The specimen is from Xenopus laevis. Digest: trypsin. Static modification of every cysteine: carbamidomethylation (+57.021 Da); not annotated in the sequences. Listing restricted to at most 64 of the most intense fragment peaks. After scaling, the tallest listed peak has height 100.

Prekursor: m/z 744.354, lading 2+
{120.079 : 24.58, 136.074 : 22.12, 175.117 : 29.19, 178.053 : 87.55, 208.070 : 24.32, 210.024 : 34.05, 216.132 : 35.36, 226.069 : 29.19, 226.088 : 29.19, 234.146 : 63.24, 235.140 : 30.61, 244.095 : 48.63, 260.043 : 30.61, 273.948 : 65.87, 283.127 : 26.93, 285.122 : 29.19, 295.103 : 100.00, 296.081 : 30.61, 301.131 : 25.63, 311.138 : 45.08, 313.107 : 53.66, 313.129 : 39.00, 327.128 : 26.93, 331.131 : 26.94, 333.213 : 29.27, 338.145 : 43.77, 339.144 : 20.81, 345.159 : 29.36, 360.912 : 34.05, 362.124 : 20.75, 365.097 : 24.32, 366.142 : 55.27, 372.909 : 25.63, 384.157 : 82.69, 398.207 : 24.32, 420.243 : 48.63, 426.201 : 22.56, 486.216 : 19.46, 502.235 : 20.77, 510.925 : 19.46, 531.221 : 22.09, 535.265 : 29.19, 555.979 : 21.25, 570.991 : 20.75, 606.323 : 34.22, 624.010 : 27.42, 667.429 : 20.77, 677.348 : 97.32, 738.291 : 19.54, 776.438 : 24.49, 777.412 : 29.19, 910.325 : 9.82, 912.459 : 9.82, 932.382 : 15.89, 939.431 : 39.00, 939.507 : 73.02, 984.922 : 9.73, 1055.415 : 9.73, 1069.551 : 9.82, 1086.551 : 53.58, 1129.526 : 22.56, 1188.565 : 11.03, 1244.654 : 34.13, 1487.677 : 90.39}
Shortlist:
* ENSAFYVAADSVSK, 0.99
Modifications: none
Chemical formula: C65H98N16O24
Calculated monoisotopic mass: 1486.6940 Da
Bond coverage: 11 of 13
Identified fragments: imm(F) = 120.079, imm(Y) = 136.074, y2-H2O = 216.132, b2-H2O = 226.088, y2 = 234.146, b2 = 244.095, b3-H2O = 313.107, b3 = 331.131, y3 = 333.213, b4-H2O = 384.157, y4 = 420.243, b5-H2O = 531.221, y5 = 535.265, y6 = 606.323, y7 = 677.348, y8 = 776.438, y9 = 939.507, y10-NH3 = 1069.551, y10 = 1086.551, y12 = 1244.654